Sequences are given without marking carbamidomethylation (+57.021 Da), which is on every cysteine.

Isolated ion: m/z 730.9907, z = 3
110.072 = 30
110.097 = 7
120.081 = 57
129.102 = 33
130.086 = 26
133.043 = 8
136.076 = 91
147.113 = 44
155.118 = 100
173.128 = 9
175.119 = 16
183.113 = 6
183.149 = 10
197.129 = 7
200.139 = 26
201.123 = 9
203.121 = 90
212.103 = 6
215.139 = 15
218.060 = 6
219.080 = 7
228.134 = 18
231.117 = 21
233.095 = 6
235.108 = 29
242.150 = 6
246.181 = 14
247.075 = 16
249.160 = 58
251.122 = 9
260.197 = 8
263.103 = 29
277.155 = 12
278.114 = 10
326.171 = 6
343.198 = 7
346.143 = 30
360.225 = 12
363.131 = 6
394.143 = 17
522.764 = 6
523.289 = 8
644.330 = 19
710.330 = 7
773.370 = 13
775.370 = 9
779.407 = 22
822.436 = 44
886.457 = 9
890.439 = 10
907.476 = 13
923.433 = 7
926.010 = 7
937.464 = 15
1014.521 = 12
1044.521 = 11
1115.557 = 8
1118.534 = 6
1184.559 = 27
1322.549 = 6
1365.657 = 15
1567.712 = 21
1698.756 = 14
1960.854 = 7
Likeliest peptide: VMDFMSDSSFHQGAQYNVK
ID confidence: 99%
Modifications: none
Formula: C95H139N25O31S2
Mass error: -0.3 ppm
Matched intensity: 55%
Bond coverage: 11 of 18
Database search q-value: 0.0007
Order not shown by the fragments: V1-M2, S6-D7, S8-F10, H11-Q12, G13-Q15
Ions assigned: 136.076 Imm-Y; 203.121 a2; 120.081 Imm-F; 147.113 y1; 129.102 y1-H2O; 110.072 Imm-H; 346.143 b3; 235.108 internal SF; 263.103 internal DF; 130.086 y1-NH3; 779.407 y7; 231.117 b2; 1567.712 y14; 394.143 internal MDF; 247.075 internal MD; 1365.657 y12; 246.181 y2; 1698.756 y15; 360.225 y3; 1044.521 y9; 890.439 y8-NH3; 278.114 internal YN; 523.289 y4; 219.080 internal MS; 343.198 y3-NH3; 1960.854 y17; 522.764 y9 2+

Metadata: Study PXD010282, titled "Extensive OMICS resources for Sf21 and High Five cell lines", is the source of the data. Organisms in this study: Spodoptera frugiperda and Trichoplusia ni. Recorded for this sample: strain: Sf21; material: cells; extract: tryptic peptides, high pH reversed-phase prefractionated; method: MaxQuant Andromeda peak list, HCD FTMS. Digestion enzyme: trypsin. Charge deconvolution was applied to those fragments whose charge was readable.